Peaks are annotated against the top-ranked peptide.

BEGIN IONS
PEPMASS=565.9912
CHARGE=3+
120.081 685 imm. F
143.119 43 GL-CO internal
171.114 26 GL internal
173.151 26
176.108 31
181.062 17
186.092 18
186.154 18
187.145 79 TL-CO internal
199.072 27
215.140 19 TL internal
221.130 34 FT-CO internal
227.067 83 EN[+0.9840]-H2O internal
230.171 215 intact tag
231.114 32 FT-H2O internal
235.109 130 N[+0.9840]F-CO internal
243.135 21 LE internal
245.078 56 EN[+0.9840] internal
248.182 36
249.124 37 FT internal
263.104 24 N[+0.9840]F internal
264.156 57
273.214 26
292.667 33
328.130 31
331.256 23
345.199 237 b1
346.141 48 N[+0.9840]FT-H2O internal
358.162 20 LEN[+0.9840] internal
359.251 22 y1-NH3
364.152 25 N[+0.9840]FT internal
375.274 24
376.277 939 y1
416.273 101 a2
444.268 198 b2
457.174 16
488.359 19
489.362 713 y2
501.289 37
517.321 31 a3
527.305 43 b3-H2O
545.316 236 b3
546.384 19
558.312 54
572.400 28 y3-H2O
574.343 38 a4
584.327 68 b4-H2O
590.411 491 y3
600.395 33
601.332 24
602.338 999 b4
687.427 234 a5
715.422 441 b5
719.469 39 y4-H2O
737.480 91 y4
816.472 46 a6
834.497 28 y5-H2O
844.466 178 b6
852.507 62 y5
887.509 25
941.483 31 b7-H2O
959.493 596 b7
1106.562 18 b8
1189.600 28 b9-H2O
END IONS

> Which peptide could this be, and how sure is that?
[+229.1629]-N[+0.9840]VTGLEN[+0.9840]FTLK[+229.1629] (prob. 0.99)

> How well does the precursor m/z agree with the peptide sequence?
Taking 565.9905 as the calculated m/z, the error equals +1.3 ppm.

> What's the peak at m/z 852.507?
At m/z 852.507: y5, corresponding to the last 5 residues (NFTLK), charge 1+.

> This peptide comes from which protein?
Thioredoxin domain-containing protein 15 (Txndc15, Q6P6J9), residues 165 to 175.

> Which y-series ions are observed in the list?
y1, y2, y3, y4 and y5.